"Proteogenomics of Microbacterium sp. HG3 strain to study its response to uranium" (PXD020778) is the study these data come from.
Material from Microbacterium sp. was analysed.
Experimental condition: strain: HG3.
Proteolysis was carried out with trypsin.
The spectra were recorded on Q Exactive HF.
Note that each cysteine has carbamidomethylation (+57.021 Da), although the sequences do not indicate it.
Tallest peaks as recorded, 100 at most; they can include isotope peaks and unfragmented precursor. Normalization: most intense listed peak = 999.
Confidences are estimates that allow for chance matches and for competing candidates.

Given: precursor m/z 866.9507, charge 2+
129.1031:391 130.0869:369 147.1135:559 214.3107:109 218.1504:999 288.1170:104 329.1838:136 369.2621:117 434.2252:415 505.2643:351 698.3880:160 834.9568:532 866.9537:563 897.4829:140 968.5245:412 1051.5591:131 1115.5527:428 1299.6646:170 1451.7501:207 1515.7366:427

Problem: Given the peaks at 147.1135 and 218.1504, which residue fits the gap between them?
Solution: For a gap of 71.0369, the match is alanine (A), with residue mass 71.0371.

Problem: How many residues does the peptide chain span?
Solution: Number of residues: 16.

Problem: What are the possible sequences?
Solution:
1. VLRAEEAQAM(+15.99)IASEAK (99%)

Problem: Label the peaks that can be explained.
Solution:
- y1-H2O, 129.1031
- y1-NH3, 130.0869
- y1, 147.1135
- y2, 218.1504
- y3-H2O, 329.1838
- b3, 369.2621
- y4, 434.2252
- y5, 505.2643
- b6, 698.3880
- precursor-CH4SO++, 834.9568
- precursor++, 866.9537
- b8, 897.4829
- b9, 968.5245
- b10-CH4SO, 1051.5591
- b10, 1115.5527
- b12, 1299.6646
- b14-CH4SO, 1451.7501
- b14, 1515.7366

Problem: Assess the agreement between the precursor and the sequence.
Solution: Calculated m/z: 866.9485; error: +2.5 ppm.

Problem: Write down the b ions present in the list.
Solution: b3, b6, b8, b9, b10, b12 and b14.

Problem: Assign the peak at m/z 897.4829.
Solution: Peak at m/z 897.4829, assigned b8: the first 8 residues (VLRAEEAQ), charge 1+.